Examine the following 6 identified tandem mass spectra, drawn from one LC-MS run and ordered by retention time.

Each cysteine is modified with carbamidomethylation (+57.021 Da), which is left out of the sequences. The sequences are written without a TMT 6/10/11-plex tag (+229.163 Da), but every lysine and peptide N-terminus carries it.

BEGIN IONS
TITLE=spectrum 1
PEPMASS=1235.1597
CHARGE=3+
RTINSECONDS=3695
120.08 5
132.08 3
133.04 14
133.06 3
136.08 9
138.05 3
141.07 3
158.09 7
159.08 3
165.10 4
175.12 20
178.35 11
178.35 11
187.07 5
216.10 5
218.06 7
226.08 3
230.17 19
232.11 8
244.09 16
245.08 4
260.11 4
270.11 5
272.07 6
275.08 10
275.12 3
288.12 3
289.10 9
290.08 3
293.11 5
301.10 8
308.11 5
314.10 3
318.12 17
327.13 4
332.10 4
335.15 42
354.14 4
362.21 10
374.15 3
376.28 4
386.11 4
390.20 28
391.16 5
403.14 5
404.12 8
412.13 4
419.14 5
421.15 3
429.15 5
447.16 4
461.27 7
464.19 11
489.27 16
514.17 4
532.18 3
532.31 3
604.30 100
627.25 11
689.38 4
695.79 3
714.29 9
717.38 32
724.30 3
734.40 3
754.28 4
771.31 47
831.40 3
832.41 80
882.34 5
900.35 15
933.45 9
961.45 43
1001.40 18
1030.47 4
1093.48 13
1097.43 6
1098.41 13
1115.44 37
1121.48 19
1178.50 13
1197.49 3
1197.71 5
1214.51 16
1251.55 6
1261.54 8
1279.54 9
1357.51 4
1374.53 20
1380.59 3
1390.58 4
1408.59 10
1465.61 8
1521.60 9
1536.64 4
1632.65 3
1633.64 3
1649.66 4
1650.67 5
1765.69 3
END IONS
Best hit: CVDIDECGTEGANCGADQFCVNTEGSYECR as its M+1 isotope (0.98)
Cleavages seen: 25 of 29
Fragment assignments: {"y1+ +R": 175.12, "y2+ +C": 335.15, "y3+ +E": 464.19, "y4+ +Y": 627.25, "y5+ +S": 714.29, "y6+ +G": 771.31, "y7+ +E": 900.35, "y8+ +T": 1001.40, "y9+ +N": 1115.44, "y10+ +V": 1214.51, "y11+ +C": 1374.53, "y12+ +F": 1521.60, "y13+ +Q": 1649.66, "b1+ +C": 390.20, "b2+ +V": 489.27, "b3+ +D": 604.30, "b4+ +I": 717.38, "b5+ +D": 832.41, "b6+ +E": 961.45, "b7+ +C": 1121.48, "b8+ +G": 1178.50, "b9+ +T": 1279.54, "b10+ +E": 1408.59, "b11+ +G": 1465.61, "b12+ +A": 1536.64, "y1-NH3+": 158.09, "y2-NH3+": 318.12, "y3-NH3+": 447.16, "y6-NH3+": 754.28, "y7-H2O+": 882.34, "y9-H2O+": 1097.43, "y9-NH3+": 1098.41, "y10-NH3+": 1197.49, "y11-NH3+": 1357.51, "y13-NH3+": 1632.65, "b9-H2O+": 1261.54, "b10-H2O+": 1390.58, "a1+": 362.21, "a2+": 461.27, "a4+": 689.38, "a6+": 933.45, "a7+": 1093.48, "a9+": 1251.55, "a10+": 1380.59, "int(GT-H2O)": 141.07, "int(GT)": 159.08, "int(EG)": 187.07, "int(NT)": 216.10, "int(CG)": 218.06, "int(CV-CO)": 232.11, "int(DQ)": 244.09, "int(DE)": 245.08, "int(CV)": 260.11, "int(GTE-H2O)": 270.11, "int(EC-H2O)": 272.07, "int(NC)": 275.08, "int(GTE)": 288.12, "int(CGA)": 289.10, "int(EC)": 290.08, "int(YE)": 293.11, "int(FC)": 308.11, "int(NCG)": 332.10, "int(CVN)": 374.15, "int(DQF)": 391.16, "int(GANC)": 403.14, "int(CGAD)": 404.12, "imm F": 120.08, "imm C(cam)": 133.04, "imm Y": 136.08, "cleaved tag": 230.17, "y13-NH3+ M+1": 1633.64, "y13+ M+1": 1650.67}

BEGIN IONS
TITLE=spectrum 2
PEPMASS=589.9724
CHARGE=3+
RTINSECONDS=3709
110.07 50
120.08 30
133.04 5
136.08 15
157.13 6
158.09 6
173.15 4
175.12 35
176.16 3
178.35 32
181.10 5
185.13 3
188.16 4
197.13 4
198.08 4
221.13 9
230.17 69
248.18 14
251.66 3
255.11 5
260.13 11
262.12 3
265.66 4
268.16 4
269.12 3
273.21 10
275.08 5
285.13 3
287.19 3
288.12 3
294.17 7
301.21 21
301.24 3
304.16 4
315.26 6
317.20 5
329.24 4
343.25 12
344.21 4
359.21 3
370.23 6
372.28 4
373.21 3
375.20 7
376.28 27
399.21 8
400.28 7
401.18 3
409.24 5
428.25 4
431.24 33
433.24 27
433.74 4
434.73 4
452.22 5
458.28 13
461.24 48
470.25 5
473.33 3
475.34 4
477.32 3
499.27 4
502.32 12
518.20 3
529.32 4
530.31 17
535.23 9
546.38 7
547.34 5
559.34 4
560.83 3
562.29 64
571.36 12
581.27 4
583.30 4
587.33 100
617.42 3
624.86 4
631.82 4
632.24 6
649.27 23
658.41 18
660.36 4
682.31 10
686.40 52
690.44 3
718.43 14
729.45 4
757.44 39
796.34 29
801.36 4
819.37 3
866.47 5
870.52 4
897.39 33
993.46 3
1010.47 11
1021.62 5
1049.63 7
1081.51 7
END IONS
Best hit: SNVGVALTFNCAER as its M+1 isotope (0.99)
Cleavages seen: 13 of 13
Fragment assignments: {"y1+ +R": 175.12, "y2+ +E": 304.16, "y3+ +A": 375.20, "y4+ +C": 535.23, "y5+ +N": 649.27, "y6+ +F": 796.34, "y7+ +T": 897.39, "y8+ +L": 1010.47, "y9+ +A": 1081.51, "b1+ +S": 317.20, "b2+ +N": 431.24, "b3+ +V": 530.31, "b4+ +G": 587.33, "b5+ +V": 686.40, "b6+ +A": 757.44, "b7+ +L": 870.52, "y1-NH3+": 158.09, "y4-NH3+": 518.20, "y5-NH3+": 632.24, "a3+": 502.32, "a4+": 559.34, "a5+": 658.41, "a6+": 729.45, "int(ALTF)": 433.24, "imm F": 120.08, "imm C(cam)": 133.04, "cleaved tag": 230.17}

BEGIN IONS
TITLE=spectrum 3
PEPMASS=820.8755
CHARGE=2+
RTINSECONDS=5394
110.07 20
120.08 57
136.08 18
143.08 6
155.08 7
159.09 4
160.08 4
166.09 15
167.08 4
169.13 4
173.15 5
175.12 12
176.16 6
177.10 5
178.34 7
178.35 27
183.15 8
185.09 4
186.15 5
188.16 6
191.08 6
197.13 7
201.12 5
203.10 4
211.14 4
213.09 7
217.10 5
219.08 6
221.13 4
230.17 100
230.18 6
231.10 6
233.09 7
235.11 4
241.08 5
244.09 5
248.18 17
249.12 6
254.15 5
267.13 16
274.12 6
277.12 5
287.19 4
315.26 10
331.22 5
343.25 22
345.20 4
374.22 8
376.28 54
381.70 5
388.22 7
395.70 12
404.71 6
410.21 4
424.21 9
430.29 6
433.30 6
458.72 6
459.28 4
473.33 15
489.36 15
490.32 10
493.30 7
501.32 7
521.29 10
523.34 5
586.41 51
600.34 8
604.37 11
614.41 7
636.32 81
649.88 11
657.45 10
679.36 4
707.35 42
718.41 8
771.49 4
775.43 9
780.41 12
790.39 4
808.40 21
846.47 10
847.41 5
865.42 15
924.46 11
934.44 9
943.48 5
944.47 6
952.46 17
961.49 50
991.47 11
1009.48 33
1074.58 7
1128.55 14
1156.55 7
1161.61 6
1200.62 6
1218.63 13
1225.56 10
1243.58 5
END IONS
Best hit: GSFDATGSGFSMTF (0.99)
Cleavages seen: 13 of 13; Cleavage: one end was not made by the enzyme
Fragment assignments: {"y1+ +F": 166.09, "y2+ +T": 267.13, "b1+ +G": 287.19, "b2+ +S": 374.22, "b3+ +F": 521.29, "b4+ +D": 636.32, "b5+ +A": 707.35, "b6+ +T": 808.40, "b7+ +G": 865.42, "b8+ +S": 952.46, "b9+ +G": 1009.48, "b10+ +F": 1156.55, "b11+ +S": 1243.58, "y2-H2O+": 249.12, "b6-H2O+": 790.39, "b7-H2O+": 847.41, "b8-H2O+": 934.44, "b9-H2O+": 991.47, "b11-H2O+": 1225.56, "a3+": 493.30, "a5+": 679.36, "a6+": 780.41, "a8+": 924.46, "a10+": 1128.55, "imm F": 120.08, "cleaved tag": 230.17}

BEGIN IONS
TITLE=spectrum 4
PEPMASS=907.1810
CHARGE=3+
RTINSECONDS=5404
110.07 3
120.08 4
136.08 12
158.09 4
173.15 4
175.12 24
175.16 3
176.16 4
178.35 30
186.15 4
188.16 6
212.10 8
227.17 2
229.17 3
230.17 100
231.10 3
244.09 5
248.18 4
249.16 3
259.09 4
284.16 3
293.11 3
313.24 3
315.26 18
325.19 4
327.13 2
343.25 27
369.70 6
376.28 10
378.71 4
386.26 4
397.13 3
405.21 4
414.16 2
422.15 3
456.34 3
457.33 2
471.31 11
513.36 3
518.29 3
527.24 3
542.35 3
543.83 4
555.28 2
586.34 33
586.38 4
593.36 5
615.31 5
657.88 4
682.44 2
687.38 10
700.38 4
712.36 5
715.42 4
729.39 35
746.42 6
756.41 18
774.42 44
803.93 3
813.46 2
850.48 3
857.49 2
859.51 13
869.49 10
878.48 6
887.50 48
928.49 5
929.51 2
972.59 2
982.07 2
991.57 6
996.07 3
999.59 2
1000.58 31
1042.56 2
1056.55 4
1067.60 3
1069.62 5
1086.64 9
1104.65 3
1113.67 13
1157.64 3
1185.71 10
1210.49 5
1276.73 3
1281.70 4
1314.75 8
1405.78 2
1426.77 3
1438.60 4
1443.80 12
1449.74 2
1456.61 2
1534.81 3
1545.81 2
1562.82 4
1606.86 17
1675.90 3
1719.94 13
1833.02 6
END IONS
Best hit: IQDTSLILYEEVKPNLTER (0.99)
Cleavages seen: 16 of 18; Cleavage: one end was not made by the enzyme
Fragment assignments: {"y1+ +R": 175.12, "y3+ +TE": 405.21, "y4+ +L": 518.29, "y6+ +PN": 729.39, "y7+ +K": 1086.64, "y7++": 543.83, "y8+ +V": 1185.71, "y8++": 593.36, "y9+ +E": 1314.75, "y9++": 657.88, "y10+ +E": 1443.80, "y11+ +Y": 1606.86, "y11++": 803.93, "y12+ +L": 1719.94, "y13+ +I": 1833.02, "y16++ +TSL": 1067.60, "b1+ +I": 343.25, "b2+ +Q": 471.31, "b3+ +D": 586.34, "b4+ +T": 687.38, "b5+ +S": 774.42, "b6+ +L": 887.50, "b7+ +I": 1000.58, "b8+ +L": 1113.67, "b9+ +Y": 1276.73, "b10+ +E": 1405.78, "b11+ +E": 1534.81, "b13++ +VK": 996.07, "y1-NH3+": 158.09, "y5-NH3+": 615.31, "y6-NH3+": 712.36, "y7-NH3+": 1069.62, "y10-NH3+": 1426.77, "b5-H2O+": 756.41, "b6-H2O+": 869.49, "a1+": 315.26, "a5+": 746.42, "a6+": 859.51, "a7+": 972.59, "int(PN)": 212.10, "int(LI)": 227.17, "int(TE)": 231.10, "int(QD)": 244.09, "int(EE)": 259.09, "int(YE)": 293.11, "int(PNL)": 325.19, "int(YEE)": 422.15, "int(VK)": 457.33, "int(PNLTE)": 555.28, "int(EVK)": 586.38, "int(KPNL)": 682.44, "int(EEVK)": 715.42, "imm Y": 136.08, "cleaved tag": 230.17}

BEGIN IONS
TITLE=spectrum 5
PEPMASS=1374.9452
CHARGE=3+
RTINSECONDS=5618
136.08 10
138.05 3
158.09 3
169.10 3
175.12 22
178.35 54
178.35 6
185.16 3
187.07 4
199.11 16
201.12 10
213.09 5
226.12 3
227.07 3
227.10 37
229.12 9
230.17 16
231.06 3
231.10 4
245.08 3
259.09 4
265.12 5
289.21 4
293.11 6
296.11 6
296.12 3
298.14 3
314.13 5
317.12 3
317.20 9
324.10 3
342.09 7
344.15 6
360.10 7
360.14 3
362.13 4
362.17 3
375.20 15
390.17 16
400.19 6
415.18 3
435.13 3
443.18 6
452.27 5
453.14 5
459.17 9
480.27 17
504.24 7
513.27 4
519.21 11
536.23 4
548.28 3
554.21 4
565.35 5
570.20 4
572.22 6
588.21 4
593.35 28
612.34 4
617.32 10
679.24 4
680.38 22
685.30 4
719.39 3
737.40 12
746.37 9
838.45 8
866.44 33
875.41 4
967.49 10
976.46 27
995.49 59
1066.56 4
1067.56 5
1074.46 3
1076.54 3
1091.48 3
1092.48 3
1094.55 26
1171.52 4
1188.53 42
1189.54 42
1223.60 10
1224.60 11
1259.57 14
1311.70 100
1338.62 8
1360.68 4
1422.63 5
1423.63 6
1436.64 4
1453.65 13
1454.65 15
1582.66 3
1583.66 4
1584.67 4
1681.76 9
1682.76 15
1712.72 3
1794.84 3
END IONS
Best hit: SYLSGEEVEDDLDLVGAPEYECYAPDTEELEAER as its M+1 isotope (0.99)
Cleavages seen: 25 of 33
Fragment assignments: {"y1+ +R": 175.12, "y3+ +AE": 375.20, "y4+ +E": 504.24, "y5+ +L": 617.32, "y6+ +E": 746.37, "y7+ +E": 875.41, "y8+ +T": 976.46, "y9+ +D": 1091.48, "y10+ +P": 1188.53, "y11+ +A": 1259.57, "y12+ +Y": 1422.63, "y13+ +C": 1582.66, "b1+ +S": 317.20, "b2+ +Y": 480.27, "b3+ +L": 593.35, "b4+ +S": 680.38, "b5+ +G": 737.40, "b6+ +E": 866.44, "b7+ +E": 995.49, "b8+ +V": 1094.55, "b9+ +E": 1223.60, "b10+ +D": 1338.62, "b11+ +D": 1453.65, "b13+ +LD": 1681.76, "b14+ +L": 1794.84, "y1-NH3+": 158.09, "y9-NH3+": 1074.46, "y10-NH3+": 1171.52, "y30-H2O++": 1712.72, "b5-H2O+": 719.39, "b8-H2O+": 1076.54, "a1+": 289.21, "a2+": 452.27, "a3+": 565.35, "a6+": 838.45, "a7+": 967.49, "a8+": 1066.56, "int(AP)": 169.10, "int(GE)": 187.07, "int(PE-CO)": 199.11, "int(LS)": 201.12, "int(PD)": 213.09, "int(GAP)": 226.12, "int(ED-H2O)": 227.07, "int(PE)": 227.10, "int(EV)": 229.12, "int(DD)": 231.06, "int(TE)": 231.10, "int(ED)": 245.08, "int(EE)": 259.09, "int(EY-CO)": 265.12, "int(EY)": 293.11, "int(CY-CO)": 296.11, "int(PDT-H2O)": 296.12, "int(APE)": 298.14, "int(PDT)": 314.13, "int(CY)": 324.10, "int(EDD-H2O)": 342.09, "int(VED)": 344.15, "int(EDD)": 360.10, "int(TEE)": 360.14, "int(PEY)": 390.17, "int(GEEV)": 415.18, "int(YEC-H2O)": 435.13, "int(PDTE)": 443.18, "int(YEC)": 453.14, "int(VEDD)": 459.17, "int(PEYE)": 519.21, "int(PDTEE)": 572.22, "int(PEYEC)": 679.24, "int(PDTEEL)": 685.30, "imm Y": 136.08, "cleaved tag": 230.17, "a8+ M+1": 1067.56, "y9+ M+1": 1092.48, "y10+ M+1": 1189.54, "b9+ M+1": 1224.60, "y12+ M+1": 1423.63, "b11+ M+1": 1454.65, "y13+ M+1": 1583.66, "y13+ M+2": 1584.67, "b13+ M+1": 1682.76}

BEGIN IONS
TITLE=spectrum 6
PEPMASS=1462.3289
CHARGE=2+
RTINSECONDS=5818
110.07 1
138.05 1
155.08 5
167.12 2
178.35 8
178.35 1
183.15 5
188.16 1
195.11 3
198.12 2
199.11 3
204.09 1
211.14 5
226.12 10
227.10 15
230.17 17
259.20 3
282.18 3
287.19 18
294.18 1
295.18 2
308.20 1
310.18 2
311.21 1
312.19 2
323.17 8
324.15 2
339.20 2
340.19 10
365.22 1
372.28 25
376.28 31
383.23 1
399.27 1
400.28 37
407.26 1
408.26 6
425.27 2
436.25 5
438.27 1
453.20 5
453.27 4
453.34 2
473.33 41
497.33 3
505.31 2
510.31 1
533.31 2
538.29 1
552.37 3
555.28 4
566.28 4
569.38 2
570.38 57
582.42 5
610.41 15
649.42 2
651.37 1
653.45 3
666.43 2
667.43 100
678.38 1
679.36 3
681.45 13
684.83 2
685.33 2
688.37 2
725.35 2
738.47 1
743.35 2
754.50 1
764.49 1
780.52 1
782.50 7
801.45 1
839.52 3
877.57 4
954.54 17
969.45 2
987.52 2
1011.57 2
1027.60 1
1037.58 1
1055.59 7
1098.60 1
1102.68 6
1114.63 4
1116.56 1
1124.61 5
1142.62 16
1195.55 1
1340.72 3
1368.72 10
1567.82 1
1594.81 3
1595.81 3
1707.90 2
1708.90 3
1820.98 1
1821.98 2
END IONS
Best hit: GIPLATGDTSPEPELLPGAPLPPPK as its M+1 isotope (0.99)
Cleavages seen: 20 of 24
Fragment assignments: {"y1+ +K": 376.28, "y2+ +P": 473.33, "y3+ +P": 570.38, "y4+ +P": 667.43, "y5+ +L": 780.52, "y6+ +P": 877.57, "y9+ +PGA": 1102.68, "b1+ +G": 287.19, "b2+ +I": 400.28, "b3+ +P": 497.33, "b4+ +L": 610.41, "b5+ +A": 681.45, "b6+ +T": 782.50, "b7+ +G": 839.52, "b8+ +D": 954.54, "b9+ +T": 1055.59, "b10+ +S": 1142.62, "b12+ +PE": 1368.72, "b14+ +PE": 1594.81, "b15+ +L": 1707.90, "b16+ +L": 1820.98, "y3-H2O+": 552.37, "y4-H2O+": 649.42, "b6-H2O+": 764.49, "b9-H2O+": 1037.58, "b10-H2O+": 1124.61, "a1+": 259.20, "a2+": 372.28, "a4+": 582.42, "a5+": 653.45, "a6+": 754.50, "a9+": 1027.60, "a10+": 1114.63, "a12+": 1340.72, "int(PG)": 155.08, "int(PP-CO)": 167.12, "int(IP-CO)": 183.15, "int(PP)": 195.11, "int(PE-CO)": 199.11, "int(IP)": 211.14, "int(PGA)": 226.12, "int(PE)": 227.10, "int(PLA)": 282.18, "int(PLP)": 308.20, "int(PGAP)": 323.17, "int(PEP)": 324.15, "int(LPGA)": 339.20, "int(PEL)": 340.19, "int(PLAT)": 383.23, "int(PGAPL)": 436.25, "int(PEPE)": 453.20, "int(PELL)": 453.27, "int(PGAPLP)": 533.31, "int(PLATGD)": 555.28, "int(PEPEL)": 566.28, "int(PEPELL)": 679.36, "cleaved tag": 230.17, "b14+ M+1": 1595.81, "b15+ M+1": 1708.90, "b16+ M+1": 1821.98}

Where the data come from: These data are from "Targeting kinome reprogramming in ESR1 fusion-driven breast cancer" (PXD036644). The study's record names Homo sapiens and Mus musculus. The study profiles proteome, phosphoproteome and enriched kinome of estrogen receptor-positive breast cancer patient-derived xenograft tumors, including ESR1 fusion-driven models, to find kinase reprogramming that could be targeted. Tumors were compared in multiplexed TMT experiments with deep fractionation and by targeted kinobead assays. Digestion protease: trypsin. MS2 spectra: HCD, acquired on LTQ Orbitrap.